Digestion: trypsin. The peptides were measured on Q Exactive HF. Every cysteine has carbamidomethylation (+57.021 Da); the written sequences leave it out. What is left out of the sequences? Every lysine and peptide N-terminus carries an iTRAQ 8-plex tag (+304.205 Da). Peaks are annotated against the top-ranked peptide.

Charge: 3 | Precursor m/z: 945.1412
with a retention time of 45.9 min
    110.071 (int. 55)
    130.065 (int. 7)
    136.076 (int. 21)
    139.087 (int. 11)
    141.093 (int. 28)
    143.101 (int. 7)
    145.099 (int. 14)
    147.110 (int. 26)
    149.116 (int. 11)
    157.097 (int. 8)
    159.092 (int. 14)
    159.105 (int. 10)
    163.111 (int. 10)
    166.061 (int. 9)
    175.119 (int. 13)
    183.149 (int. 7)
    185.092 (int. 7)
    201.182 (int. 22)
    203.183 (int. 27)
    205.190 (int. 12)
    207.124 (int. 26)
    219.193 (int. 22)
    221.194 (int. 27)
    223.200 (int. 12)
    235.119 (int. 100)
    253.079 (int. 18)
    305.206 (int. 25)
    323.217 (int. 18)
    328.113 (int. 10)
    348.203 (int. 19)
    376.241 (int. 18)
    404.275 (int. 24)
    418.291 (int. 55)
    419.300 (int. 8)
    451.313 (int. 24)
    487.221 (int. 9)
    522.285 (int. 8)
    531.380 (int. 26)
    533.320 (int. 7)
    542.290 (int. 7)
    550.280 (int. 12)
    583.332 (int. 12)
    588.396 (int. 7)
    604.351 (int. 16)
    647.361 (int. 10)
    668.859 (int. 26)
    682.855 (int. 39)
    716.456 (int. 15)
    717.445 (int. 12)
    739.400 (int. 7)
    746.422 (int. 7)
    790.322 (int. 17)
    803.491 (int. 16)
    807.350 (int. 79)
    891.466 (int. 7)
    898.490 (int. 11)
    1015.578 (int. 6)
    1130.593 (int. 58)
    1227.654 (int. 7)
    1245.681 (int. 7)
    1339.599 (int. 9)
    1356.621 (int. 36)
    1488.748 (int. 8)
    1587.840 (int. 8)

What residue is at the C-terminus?
It is asparagine (N).

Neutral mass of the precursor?
From (m/z − 1.00728) × 3 we get 2832.402 Da.

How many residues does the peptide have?
23 amino acid residues.

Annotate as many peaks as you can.
807.350 = y7 | 1356.621 = y12 | 418.291 = b1 +L | 531.380 = b2 +I | 588.396 = b3 +G | 716.456 = b4 +Q | 803.491 = b5 +S | 1015.578 = b7 +PD | 1130.593 = b8 +D | 1227.654 = b9 +P | 682.855 = b10++ +H | 739.400 = b11++ +I | 790.322 = y7-NH3 | 1339.599 = y12-NH3 | 328.113 = internal PDD | 348.203 = internal PHI | 550.280 = internal PIMAH | 110.071 = H immonium | 136.076 = Y immonium

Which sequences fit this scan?
LIGQSPDDPHIPIMAHPPYETSN, 0.99

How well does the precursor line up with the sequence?
-1.5 ppm, based on a calculated m/z of 945.1426.